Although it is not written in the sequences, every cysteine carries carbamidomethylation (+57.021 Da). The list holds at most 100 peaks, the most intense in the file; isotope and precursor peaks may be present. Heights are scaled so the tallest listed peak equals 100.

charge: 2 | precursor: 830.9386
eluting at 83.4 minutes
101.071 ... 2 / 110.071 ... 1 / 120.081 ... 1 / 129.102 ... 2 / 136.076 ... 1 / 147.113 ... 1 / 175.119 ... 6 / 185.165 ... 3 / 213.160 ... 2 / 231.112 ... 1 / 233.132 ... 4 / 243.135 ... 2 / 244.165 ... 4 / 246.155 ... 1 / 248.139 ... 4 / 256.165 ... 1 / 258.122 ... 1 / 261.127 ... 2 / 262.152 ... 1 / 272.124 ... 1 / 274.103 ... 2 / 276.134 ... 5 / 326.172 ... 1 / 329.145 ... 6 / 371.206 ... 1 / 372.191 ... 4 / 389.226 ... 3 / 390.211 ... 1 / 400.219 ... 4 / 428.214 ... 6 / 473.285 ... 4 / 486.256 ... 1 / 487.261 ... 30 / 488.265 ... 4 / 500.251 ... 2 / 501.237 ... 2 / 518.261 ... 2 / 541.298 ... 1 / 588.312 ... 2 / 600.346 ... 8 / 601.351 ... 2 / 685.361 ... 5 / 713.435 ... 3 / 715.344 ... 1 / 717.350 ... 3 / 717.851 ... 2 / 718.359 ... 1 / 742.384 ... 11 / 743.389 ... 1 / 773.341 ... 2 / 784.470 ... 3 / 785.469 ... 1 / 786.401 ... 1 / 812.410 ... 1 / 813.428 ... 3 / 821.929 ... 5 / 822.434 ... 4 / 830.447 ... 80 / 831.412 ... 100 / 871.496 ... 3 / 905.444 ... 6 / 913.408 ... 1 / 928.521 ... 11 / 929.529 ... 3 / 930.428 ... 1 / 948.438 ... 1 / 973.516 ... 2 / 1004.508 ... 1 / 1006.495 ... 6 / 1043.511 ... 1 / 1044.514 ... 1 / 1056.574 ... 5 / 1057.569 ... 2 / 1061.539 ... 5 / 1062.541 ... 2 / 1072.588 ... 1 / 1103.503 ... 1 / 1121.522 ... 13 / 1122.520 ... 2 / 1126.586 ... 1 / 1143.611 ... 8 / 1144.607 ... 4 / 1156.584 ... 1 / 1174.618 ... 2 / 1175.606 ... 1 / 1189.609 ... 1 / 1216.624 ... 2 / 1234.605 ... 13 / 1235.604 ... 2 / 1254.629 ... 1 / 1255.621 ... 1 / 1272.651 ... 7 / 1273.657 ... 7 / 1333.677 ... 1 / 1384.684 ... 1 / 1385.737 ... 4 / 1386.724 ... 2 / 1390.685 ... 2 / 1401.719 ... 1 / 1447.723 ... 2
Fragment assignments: y1 = 175.119 | y2 = 262.152 | y3 = 390.211 | y4 = 487.261 | y5 = 600.346 | y6 = 713.435 | y7 = 784.470 | y8 = 871.496 | y9 = 928.521 | y10 = 1056.574 | y11 = 1143.611 | y12 = 1272.651 | y13 = 1385.737 | b2 = 276.134 | b3 = 389.226 | b4 = 518.261 | b9 = 948.438 | b10 = 1061.539 | b11 = 1174.618 | y11-NH3 = 1126.586 | y12-NH3 = 1255.621 | b2-H2O = 258.122 | b3-H2O = 371.206 | b3-NH3 = 372.191 | b4-H2O = 500.251 | b4-NH3 = 501.237 | b6-H2O = 715.344 | b7-NH3 = 773.341 | b9-H2O = 930.428 | b10-H2O = 1043.511 | b11-H2O = 1156.584 | b12-NH3 = 1254.629 | a1 = 101.071 | a2 = 248.139 | precursor-H2O++ = 821.929 | int(LE) = 243.135 | immonium F = 120.081 | y4 13C = 488.265 | y5 13C = 601.351 | y7 13C = 785.469 | precursor-H2O++ 13C = 822.434 | y9 13C = 929.529 | b10-H2O 13C = 1044.514 | y10 13C = 1057.569 | b10 13C = 1062.541 | y11 13C = 1144.607 | y12 13C = 1273.657
Proposed peptide: QFLESQGSAIIPQSR
P(correct): 99%
Elemental formula: C72H117N21O24
Monoisotopic mass: 1659.8580 Da
Precursor mass error: +2.8 ppm
Explained intensity: 34%
Bonds covered: 13 of 14
Observed mass: 1659.863 Da
Order not fixed by the main ion series: Q1-F2

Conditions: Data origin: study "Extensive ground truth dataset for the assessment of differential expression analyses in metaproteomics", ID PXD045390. Digestion protease: trypsin. Note that the data were acquired on Orbitrap Exploris 480 with HCD fragmentation.